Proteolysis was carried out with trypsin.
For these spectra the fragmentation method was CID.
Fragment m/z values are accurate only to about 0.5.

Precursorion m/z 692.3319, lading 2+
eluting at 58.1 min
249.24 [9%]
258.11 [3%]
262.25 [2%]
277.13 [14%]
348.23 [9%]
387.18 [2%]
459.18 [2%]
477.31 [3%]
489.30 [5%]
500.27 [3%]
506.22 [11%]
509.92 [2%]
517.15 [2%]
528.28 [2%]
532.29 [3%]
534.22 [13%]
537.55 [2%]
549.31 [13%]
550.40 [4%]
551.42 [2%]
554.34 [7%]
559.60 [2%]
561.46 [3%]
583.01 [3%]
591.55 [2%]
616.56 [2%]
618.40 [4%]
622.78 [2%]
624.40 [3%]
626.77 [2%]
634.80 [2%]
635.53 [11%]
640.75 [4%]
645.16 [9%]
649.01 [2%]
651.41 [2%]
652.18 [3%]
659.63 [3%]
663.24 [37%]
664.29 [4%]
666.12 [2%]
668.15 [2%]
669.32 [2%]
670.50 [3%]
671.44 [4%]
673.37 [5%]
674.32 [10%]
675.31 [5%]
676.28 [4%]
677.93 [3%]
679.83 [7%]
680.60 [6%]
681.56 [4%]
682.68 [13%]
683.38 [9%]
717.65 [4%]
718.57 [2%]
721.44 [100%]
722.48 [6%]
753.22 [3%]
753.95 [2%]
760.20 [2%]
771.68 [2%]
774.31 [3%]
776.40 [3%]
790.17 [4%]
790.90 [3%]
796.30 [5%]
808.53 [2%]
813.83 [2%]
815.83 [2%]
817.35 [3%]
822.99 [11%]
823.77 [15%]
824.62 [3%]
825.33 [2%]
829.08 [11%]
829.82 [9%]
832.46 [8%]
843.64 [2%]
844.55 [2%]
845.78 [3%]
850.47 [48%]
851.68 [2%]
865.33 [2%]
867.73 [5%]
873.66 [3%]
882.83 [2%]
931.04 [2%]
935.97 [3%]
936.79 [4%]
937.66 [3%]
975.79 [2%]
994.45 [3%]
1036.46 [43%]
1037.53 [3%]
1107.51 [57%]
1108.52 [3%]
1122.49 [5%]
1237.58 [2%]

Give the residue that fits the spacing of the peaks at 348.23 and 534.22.
A difference of 185.99 is observed; it matches tryptophan (W), residue mass 186.08.

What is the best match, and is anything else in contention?
LYAWEPSFQDK, 99%

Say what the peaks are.
a2 = 249.24, b2 = 277.13, b3 = 348.23, a4 = 506.22, b4 = 534.22, b5-H2O = 645.16, b5 = 663.24, b5 M+1 = 664.29, p-H2O 2+ = 683.38, y6 = 721.44, y6 M+1 = 722.48, y7-H2O = 832.46, y7 = 850.47, b8 = 994.45, y8 = 1036.46, y8 M+1 = 1037.53, y9 = 1107.51, y9 M+1 = 1108.52, b9 = 1122.49, b10 = 1237.58

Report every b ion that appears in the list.
b2, b3, b4, b5, b8, b9 and b10.

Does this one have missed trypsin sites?
It has none.